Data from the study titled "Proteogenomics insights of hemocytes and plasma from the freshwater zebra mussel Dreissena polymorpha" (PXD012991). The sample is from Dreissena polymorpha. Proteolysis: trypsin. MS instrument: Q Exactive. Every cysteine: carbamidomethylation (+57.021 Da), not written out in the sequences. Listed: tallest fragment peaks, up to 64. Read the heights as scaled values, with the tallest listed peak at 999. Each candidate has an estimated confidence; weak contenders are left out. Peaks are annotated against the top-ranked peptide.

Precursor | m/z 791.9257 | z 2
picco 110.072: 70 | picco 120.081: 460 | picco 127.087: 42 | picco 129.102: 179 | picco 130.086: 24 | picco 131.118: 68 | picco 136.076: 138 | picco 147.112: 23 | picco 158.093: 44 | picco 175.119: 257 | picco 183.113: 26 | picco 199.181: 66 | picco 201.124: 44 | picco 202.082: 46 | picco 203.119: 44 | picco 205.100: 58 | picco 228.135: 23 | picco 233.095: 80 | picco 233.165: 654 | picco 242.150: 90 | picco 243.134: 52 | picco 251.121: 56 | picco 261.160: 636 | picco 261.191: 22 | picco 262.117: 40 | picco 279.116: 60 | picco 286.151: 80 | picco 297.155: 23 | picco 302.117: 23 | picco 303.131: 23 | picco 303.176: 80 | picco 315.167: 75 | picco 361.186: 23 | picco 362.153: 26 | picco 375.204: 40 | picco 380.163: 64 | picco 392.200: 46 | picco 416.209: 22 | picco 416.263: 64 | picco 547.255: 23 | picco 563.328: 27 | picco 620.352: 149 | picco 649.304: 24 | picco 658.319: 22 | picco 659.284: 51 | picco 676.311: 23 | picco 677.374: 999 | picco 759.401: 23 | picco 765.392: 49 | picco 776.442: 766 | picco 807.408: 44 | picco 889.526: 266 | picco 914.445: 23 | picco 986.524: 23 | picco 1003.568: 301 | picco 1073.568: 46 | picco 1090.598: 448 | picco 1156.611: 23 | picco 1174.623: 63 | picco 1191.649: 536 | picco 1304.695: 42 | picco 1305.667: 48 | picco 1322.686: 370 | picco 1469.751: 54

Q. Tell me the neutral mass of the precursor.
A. Evaluating 2 × (m/z − 1.00728) gives 1581.837 Da.

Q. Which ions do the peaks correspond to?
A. 677.374 -> y6 | 776.442 -> y7 | 233.165 -> a2 | 261.160 -> b2 | 1191.649 -> y11 | 120.081 -> imm F | 1090.598 -> y10 | 1322.686 -> y12 | 1003.568 -> y9 | 889.526 -> y8 | 175.119 -> y1 | 620.352 -> y5 | 242.150 -> int. IQ | 233.095 -> int. MT | 303.176 -> y2 | 286.151 -> y2-NH3 | 315.167 -> int. SNL | 416.263 -> y3 | 380.163 -> int. FMT | 1174.623 -> y11-NH3 | 279.116 -> int. FM | 205.100 -> int. MT-CO | 251.121 -> int. FM-CO | 1469.751 -> y13 | 1305.667 -> y12-NH3 | 202.082 -> int. SN | 392.200 -> b3 | 1073.568 -> y10-NH3 | 807.408 -> b7 | 158.093 -> y1-NH3 | 375.204 -> int. GGFI | 262.117 -> int. GGF | 563.328 -> y4 | 362.153 -> int. FMT-H2O | 297.155 -> int. SNL-H2O | 676.311 -> b6-H2O | 303.131 -> int. TSN | 361.186 -> int. VGGF | 228.135 -> int. NL

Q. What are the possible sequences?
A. IFMTSNLVGGFIQR
Estimated confidence: confident
Other contenders: -